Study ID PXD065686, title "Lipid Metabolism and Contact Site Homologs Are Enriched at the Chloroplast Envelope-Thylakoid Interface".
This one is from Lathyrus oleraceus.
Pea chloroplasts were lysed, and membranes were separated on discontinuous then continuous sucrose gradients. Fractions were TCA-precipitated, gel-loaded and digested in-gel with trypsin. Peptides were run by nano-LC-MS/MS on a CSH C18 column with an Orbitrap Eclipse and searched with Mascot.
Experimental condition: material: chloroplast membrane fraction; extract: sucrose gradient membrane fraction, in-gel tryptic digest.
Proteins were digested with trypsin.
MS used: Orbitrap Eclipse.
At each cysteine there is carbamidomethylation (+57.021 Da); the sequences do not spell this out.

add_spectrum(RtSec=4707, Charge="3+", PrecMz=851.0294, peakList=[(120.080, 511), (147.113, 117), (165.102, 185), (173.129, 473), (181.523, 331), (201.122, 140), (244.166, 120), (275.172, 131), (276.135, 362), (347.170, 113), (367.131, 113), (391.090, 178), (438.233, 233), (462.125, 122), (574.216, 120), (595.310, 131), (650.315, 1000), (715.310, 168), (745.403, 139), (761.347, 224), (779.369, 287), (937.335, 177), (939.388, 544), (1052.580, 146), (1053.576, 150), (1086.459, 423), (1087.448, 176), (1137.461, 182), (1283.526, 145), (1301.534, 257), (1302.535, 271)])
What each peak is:
- y1 +K, 147.113
- y2 +Q, 275.172
- y3 +Y, 438.233
- y5 +PD, 650.315
- y6 +E, 779.369
- y7 +C, 939.388
- y8 +F, 1086.459
- y11 +GGT, 1301.534
- b2 +TV, 201.122
- b10, 1137.461
- y6-H2O, 761.347
- y11-H2O, 1283.526
- a2, 173.129
- internal FQ, 276.135
- internal FQA, 347.170
- internal CDD, 391.090
- F immonium, 120.080
- y11 13C, 1302.535
Peptide call: TVFQAEACDDLGGTFCEPDYQK
Confidence: high
PTMs: only the fixed ones
Elemental formula: C109H159N27O40S2
Precursor error: -0.6 ppm
Explained intensity: 73%
Bonds covered: 10 of 21
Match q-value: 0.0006
Order taken from the database: T1-V2, F3-D10, G12-T14, P18-D19